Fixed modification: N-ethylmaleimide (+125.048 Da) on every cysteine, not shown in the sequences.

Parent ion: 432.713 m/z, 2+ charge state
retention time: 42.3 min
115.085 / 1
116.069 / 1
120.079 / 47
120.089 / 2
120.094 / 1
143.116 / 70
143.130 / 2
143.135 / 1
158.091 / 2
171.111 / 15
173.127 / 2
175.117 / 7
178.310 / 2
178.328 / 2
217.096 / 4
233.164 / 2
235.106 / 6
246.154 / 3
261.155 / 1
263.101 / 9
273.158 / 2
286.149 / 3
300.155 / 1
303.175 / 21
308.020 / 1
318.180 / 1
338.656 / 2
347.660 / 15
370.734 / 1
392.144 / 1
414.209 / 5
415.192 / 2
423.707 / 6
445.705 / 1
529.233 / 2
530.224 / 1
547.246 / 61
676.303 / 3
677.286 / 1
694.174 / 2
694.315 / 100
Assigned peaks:
- y1+, 175.117
- y2+, 246.154
- y3+, 303.175
- y5+, 547.246
- y6+, 694.315
- y6++, 347.660
- b2+, 171.111
- b3+, 318.180
- y1-NH3+, 158.091
- y3-NH3+, 286.149
- y4-H2O+, 414.209
- y5-H2O+, 529.233
- y5-NH3+, 530.224
- y6-H2O+, 676.303
- y6-NH3+, 677.286
- y6-H2O++, 338.656
- b4-H2O+, 415.192
- a2+, 143.116
- precursor-H2O++, 423.707
- internal FD-CO, 235.106
- internal FD, 263.101
- internal FDE, 392.144
- F immonium, 120.079
Suggested sequence: GLFDEGAR
Reliability: 99%
Also possible: none close
Modifications: none; Calculated monoisotopic mass: 863.4137 Da; Share of listed intensity explained: 93%; Protein: BY PROTMAP: gi|472588103|gb|EMS25575.1| nucleolar protein Nop52 variant [Rhodosporidium toruloides NP11] gi|647403620|emb|CDR49718.1| RHTO0S30e00936g1_1 [Rhodosporidium toruloides] (FGENESH: predicted gene_8.3, A0A0K3CI43); Protein positions: 345-352; Species: Rhodotorula toruloides; Measured neutral mass: 863.411 Da; Order not fixed by the main ion series: G1-L2, D4-E5

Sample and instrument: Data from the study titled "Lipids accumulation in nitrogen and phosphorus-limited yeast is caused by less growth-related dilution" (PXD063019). Species in the dataset: Yarrowia lipolytica and Rhodotorula toruloides. Sample details: strain: IFO0880; material: cells; method: label-free data-dependent acquisition, Orbitrap Fusion Lumos. Protein digestion was performed with trypsin. These are HCD spectra.